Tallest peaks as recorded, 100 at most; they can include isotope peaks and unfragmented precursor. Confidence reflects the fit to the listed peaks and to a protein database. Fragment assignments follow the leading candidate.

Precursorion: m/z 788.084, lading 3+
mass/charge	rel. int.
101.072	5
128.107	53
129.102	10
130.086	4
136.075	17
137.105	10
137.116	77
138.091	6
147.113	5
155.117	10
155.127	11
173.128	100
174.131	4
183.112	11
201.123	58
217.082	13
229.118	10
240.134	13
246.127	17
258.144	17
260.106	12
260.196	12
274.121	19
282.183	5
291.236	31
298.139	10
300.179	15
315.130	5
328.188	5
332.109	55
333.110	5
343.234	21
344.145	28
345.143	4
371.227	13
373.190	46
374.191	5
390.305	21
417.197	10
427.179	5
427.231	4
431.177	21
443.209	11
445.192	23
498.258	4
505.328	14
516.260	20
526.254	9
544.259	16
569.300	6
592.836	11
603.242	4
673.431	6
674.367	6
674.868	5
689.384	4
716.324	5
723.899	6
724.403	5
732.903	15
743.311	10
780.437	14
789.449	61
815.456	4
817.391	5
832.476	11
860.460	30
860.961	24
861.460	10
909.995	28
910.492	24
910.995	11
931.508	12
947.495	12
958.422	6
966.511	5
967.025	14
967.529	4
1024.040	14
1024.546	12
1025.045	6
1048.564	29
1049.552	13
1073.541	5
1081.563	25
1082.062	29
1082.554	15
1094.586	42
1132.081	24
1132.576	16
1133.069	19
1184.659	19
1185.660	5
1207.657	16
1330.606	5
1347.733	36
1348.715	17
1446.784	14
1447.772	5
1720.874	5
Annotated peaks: 101.072 Imm-Q, 136.075 Imm-Y, 137.116 y1-H2O, 155.127 y1, 173.128 a2, 174.131 a2 isotope, 183.112 b2-H2O, 201.123 b2, 217.082 internal-TD, 229.118 internal-DL, 246.127 internal-C[Carbamidomethyl]L-CO, 260.106 internal-VC[Carbamidomethyl], 274.121 internal-C[Carbamidomethyl]L, 291.236 y2, 298.139 b3-H2O, 300.179 internal-YK[Label:13C(6)15N(2)], 315.130 internal-DQA, 328.188 internal-DLV, 332.109 internal-TDD, 333.110 internal-TDD isotope, 344.145 internal-DDL, 373.190 internal-LVC[Carbamidomethyl], 374.191 internal-LVC[Carbamidomethyl] isotope, 390.305 y3, 431.177 b4, 443.209 internal-DDLV, 445.192 internal-TDDL, 505.328 y4, 516.260 y9-NH3^2, 526.254 b5-H2O, 544.259 b5, 592.836 y10^2, 674.367 y11^2, 674.868 y11^2 isotope, 723.899 y12^2, 724.403 y12^2 isotope, 780.437 y13^2, 815.456 y7-NH3, 832.476 y7, 860.460 y14^2, 860.961 y14^2 isotope, 861.460 y14^2 2nd isotope, 909.995 y15^2, 910.492 y15^2 isotope, 910.995 y15^2 2nd isotope, 947.495 y8, 1024.040 y17^2, 1024.546 y17^2 isotope, 1025.045 y17^2 2nd isotope, 1048.564 y9, 1081.563 y18^2, 1082.062 y18^2 isotope, 1132.081 y19^2, 1132.576 y19^2 isotope, 1133.069 y19^2 2nd isotope, 1184.659 y10, 1185.660 y10 isotope, 1347.733 y11, 1446.784 y12
Putative IDs:
  VTDDLVC[Carbamidomethyl]LVYK[Label:13C(6)15N(2)]TDQAQDVK[Label:13C(6)15N(2)]K[Label:13C(6)15N(2)] (very strong, 99%)
Formula: C83[13C]18H168N20[15N]6O35S; Monoisotopic mass: 2361.2312 Da; Intensity explained: 70%; Cleavages seen: 17 of 19; Observed mass: 2361.230 Da; Order not shown by the fragments: Q14-Q16

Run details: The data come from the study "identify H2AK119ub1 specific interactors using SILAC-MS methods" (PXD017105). Sample origin: Homo sapiens. Protease for the digest: trypsin. Instrument: Q Exactive, HCD.